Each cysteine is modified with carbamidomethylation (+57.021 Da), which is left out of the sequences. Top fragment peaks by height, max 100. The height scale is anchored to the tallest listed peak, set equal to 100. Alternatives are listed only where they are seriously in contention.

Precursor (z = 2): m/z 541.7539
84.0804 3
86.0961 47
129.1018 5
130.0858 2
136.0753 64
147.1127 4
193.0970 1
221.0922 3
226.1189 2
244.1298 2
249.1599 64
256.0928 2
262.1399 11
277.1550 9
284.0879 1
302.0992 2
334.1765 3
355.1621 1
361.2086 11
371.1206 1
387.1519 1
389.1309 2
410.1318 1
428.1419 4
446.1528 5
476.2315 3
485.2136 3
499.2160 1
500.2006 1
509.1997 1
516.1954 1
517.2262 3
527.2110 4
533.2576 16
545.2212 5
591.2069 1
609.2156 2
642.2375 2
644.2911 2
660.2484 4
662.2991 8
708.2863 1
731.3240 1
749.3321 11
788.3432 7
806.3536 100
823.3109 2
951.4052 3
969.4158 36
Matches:
1. IYGSEGDVDK [99%]
Modifications: none
Monoisotopic mass: 1081.4928 Da
Intensity explained: 91%
Backbone bonds with an ion: 9 of 9
Assignments: y1+ +K 147.1127 | y2+ +D 262.1399 | y3+ +V 361.2086 | y4+ +D 476.2315 | y5+ +G 533.2576 | y6+ +E 662.2991 | y7+ +S 749.3321 | y8+ +G 806.3536 | y9+ +Y 969.4158 | y9++ 485.2136 | b2+ +IY 277.1550 | b3+ +G 334.1765 | y1-H2O+ 129.1018 | y1-NH3+ 130.0858 | y2-H2O+ 244.1298 | y6-H2O+ 644.2911 | y7-H2O+ 731.3240 | y8-H2O+ 788.3432 | y9-H2O+ 951.4052 | a2+ 249.1599 | internal YG-CO 193.0970 | internal YG 221.0922 | internal EGD-H2O 284.0879 | internal EGD 302.0992 | internal GDVD 387.1519 | internal SEGD 389.1309 | imm. K-NH3 84.0804 | imm. L/I 86.0961 | imm. Y 136.0753

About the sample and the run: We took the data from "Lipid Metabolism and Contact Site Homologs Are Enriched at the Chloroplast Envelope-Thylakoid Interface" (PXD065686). The sample was taken from Lathyrus oleraceus. Sample details: material: chloroplast membrane fraction; extract: sucrose gradient membrane fraction, in-gel tryptic digest. enzyme=trypsin. Recorded on Orbitrap Eclipse.